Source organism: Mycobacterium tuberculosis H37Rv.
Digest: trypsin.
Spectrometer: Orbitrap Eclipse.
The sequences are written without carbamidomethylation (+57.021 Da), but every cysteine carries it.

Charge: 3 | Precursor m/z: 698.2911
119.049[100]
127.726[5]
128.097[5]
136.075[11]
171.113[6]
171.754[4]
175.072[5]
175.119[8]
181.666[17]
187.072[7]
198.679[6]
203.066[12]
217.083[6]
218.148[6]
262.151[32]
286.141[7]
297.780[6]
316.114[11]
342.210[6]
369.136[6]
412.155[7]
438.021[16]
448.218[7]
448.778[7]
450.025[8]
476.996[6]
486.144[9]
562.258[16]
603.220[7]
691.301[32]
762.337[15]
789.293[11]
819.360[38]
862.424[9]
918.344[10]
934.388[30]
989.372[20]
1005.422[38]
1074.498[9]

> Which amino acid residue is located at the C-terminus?
Arginine (R)

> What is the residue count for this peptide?
Number of residues: 21.

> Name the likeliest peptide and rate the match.
SDEGDVADEAVADGAENADSR
P(correct): 0.99
Alternatives: none

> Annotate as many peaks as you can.
175.119 -> y1; 262.151 -> y2; 448.218 -> y4; 562.258 -> y5; 691.301 -> y6; 762.337 -> y7; 819.360 -> y8; 934.388 -> y9; 1005.422 -> y10; 203.066 -> b2; 603.220 -> b6; 789.293 -> b8; 918.344 -> b9; 989.372 -> b10; 486.144 -> b5-H2O; 175.072 -> a2; 171.113 -> internal VA; 187.072 -> internal EG; 286.141 -> internal DVA; 316.114 -> internal ADE

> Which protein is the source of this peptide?
Protein translocase subunit SecE (secE, P9WGN7), residues 2 to 22.

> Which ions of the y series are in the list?
y1, y2, y4, y5, y6, y7, y8, y9 and y10.